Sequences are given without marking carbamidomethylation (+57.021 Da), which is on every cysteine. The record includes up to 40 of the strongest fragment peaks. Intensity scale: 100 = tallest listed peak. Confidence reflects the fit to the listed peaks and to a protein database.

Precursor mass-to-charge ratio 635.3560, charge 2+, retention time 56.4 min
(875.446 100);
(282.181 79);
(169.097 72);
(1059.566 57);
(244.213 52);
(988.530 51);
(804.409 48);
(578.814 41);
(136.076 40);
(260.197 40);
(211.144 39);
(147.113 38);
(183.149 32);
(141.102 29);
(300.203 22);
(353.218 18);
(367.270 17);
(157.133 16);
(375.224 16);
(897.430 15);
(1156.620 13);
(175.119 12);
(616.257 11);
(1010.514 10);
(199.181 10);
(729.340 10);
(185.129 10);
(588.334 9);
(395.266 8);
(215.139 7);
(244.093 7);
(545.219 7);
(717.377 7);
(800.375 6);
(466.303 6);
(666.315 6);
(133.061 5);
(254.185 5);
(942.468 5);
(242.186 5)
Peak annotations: internal-PA-CO at 141.10, y1 at 147.11, internal-AI-CO at 157.13, internal-PA at 169.10, a2 at 183.15, internal-AI at 185.13, b2 at 211.14, y2-H2O at 242.19, internal-EN at 244.09, a3 at 254.19, y2 at 260.20, b3 at 282.18, internal-PAIA at 353.22, a4 at 367.27, y3 at 375.22, b4 at 395.27, b5 at 466.30, y11++ at 578.81, y5 at 588.33, y6 at 717.38, y7 at 804.41, y8 at 875.45, y9 at 988.53, b10 at 1010.51, y10 at 1059.57, y11 at 1156.62
Assignment: LPAIASENVDIK (confidence 0.99)
Chemical formula: C56H96N14O19; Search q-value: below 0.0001; Taxon: Entamoeba histolytica; Precursor neutral mass: 1268.697 Da

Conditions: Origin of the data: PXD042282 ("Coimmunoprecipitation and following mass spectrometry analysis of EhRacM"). The sample was sourced from Entamoeba histolytica HM-1:IMSS. Experimental condition: strain: HM-1:IMSS; material: trophozoites; genotype: empty vector (pEhEx-HA mock); treatment: DSP crosslinking; medium: BIS medium; extract: anti-HA co-immunoprecipitation eluate. Protease used: trypsin. The mass spectrometer used for acquisition was Orbitrap Fusion Lumos.